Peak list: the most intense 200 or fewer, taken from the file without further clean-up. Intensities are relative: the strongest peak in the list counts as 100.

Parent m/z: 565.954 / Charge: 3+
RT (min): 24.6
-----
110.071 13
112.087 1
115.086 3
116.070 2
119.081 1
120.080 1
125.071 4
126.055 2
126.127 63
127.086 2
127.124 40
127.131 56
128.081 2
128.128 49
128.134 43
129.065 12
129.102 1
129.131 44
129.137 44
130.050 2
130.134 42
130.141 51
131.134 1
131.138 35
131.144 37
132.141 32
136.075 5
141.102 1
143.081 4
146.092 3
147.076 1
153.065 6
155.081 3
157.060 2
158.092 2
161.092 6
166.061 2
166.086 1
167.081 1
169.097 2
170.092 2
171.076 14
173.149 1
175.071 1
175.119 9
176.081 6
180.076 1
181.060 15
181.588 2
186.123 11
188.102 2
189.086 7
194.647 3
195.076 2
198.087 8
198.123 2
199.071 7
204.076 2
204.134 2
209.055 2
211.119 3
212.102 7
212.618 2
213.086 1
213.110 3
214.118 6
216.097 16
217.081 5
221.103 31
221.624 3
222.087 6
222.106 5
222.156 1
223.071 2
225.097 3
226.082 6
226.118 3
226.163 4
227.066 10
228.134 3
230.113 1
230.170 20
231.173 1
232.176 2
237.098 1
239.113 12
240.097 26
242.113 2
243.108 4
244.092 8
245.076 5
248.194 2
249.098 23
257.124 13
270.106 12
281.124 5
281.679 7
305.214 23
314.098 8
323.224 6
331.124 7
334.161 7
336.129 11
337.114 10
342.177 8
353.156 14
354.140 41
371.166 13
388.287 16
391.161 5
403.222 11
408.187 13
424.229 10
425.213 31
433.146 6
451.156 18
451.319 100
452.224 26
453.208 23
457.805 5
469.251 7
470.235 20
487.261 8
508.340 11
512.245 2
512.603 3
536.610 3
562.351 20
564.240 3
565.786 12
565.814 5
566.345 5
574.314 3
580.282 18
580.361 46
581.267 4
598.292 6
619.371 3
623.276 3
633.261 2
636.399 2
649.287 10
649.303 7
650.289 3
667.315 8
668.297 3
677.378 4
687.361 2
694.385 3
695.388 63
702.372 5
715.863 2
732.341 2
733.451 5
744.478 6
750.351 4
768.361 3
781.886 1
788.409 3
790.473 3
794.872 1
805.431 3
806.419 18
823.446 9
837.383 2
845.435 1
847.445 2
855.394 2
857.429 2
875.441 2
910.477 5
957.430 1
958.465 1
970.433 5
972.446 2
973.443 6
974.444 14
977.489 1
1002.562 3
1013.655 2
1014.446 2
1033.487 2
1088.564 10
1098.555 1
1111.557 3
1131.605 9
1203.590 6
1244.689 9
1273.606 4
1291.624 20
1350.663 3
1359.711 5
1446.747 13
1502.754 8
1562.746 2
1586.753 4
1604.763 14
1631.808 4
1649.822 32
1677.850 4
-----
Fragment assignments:
  451.32 y1 +K(tmtpro)
  226.16 y1^2+
  580.36 y2 +E
  695.39 y3 +D
  823.45 y4 +Q
  910.48 y5 +S
  1098.56 y7 +ST
  257.12 b2 +QQ
  371.17 b3 +N
  470.24 b4 +V
  598.29 b5 +Q
  562.35 y2-H2O
  281.68 y2-H2O^2+
  677.38 y3-H2O
  805.43 y4-H2O
  806.42 y4-NH3
  403.22 y4-H2O^2+
  239.11 b2-H2O
  240.10 b2-NH3
  353.16 b3-H2O
  354.14 b3-NH3
  452.22 b4-H2O
  453.21 b4-NH3
  580.28 b5-H2O
  581.27 b5-NH3
  667.32 b6-H2O
  668.30 b6-NH3
  768.36 b7-H2O
  855.39 b8-H2O
  161.09 internal ST-CO
  171.08 internal ST-H2O
  186.12 internal NV-CO
  188.10 internal QS-CO
  189.09 internal ST
  198.09 internal QS-H2O
  214.12 internal NV
  216.10 internal QS
  217.08 internal DE-CO
  227.07 internal DE-H2O
  228.13 internal VQ
  243.11 internal QN
  244.09 internal QD
  245.08 internal DE
  331.12 internal SQD
  342.18 internal QNV
  305.21 whole tag
  126.13 tag reporter
  127.12 tag reporter
  127.13 tag reporter
  128.13 tag reporter
  128.13 tag reporter
  129.13 tag reporter
  129.14 tag reporter
  130.13 tag reporter
  130.14 tag reporter
  131.13 tag reporter
  131.14 tag reporter
  131.14 tag reporter
  132.14 tag reporter
Top hit: QQNVQSTSQDEK(tmtpro)
Probability correct: 0.99
Also possible: n/a
Calculated monoisotopic mass: 1694.8396 Da; Share of listed intensity explained: 61%; Protein: WASH complex subunit 4 (Washc4, Q3UMB9); Species: Mus musculus; Residues whose order the peaks leave open: S6-T7

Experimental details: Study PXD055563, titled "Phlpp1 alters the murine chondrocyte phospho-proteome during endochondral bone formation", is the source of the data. Source species: Mus musculus. Conditions of this sample: material: chondrocytes; extract: total protein (unenriched); fraction: 03. The enzyme used for digestion was trypsin. MS instrument: Orbitrap Fusion Lumos.